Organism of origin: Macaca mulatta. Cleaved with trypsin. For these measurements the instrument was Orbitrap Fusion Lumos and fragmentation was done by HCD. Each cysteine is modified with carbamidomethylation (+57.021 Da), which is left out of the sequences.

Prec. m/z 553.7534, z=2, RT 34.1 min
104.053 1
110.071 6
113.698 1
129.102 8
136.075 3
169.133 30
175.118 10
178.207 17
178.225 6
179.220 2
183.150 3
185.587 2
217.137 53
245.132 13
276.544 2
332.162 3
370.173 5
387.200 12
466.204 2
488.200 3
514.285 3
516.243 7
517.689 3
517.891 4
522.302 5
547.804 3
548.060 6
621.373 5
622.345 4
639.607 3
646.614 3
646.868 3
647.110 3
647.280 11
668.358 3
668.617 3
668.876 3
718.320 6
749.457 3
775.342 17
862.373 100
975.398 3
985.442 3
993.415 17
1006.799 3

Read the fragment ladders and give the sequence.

The precursor's neutral mass is 1105.492 Da, given m/z 553.7534 and charge 2+.

y ladder, starting at 19.018 for water plus a proton, read from the C-terminus:
y1 175.118: +156.100 = R
y3 387.200: +212.082 = a gap consistent with D + P
y4 516.243: +129.043 = E
y5 647.280: +131.037 = M
y6 718.320: +71.040 = A
y7 775.342: +57.022 = G
y8 862.373: +87.031 = S
y9 993.415: +131.042 = M
From the end of the y ladder to the whole peptide (MH+): 113.08 = L/I

From the N-terminus, the b series, with one proton (1.007) as its origin:
b2 245.132: +244.125 = a gap consistent with F + P, or L/I + M
b3 332.162: +87.030 = S

What the steps support is LMSGAME{212.082}R; they leave the rest open. L = Leu or Ile.

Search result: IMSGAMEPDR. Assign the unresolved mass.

The gap of 212.082 is PD, calculated 212.080.
Calculated mass 1105.490 Da; observed 1105.492 Da.

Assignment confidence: very strong
Peaks accounted for: [(175.12, "y1"), (387.20, "y3"), (516.24, "y4"), (647.28, "y5"), (718.32, "y6"), (775.34, "y7"), (862.37, "y8"), (993.42, "y9"), (245.13, "b2"), (332.16, "b3"), (370.17, "y3-NH3"), (975.40, "y9-H2O"), (488.20, "y9-H2O^2"), (217.14, "a2"), (104.05, "imm. M")]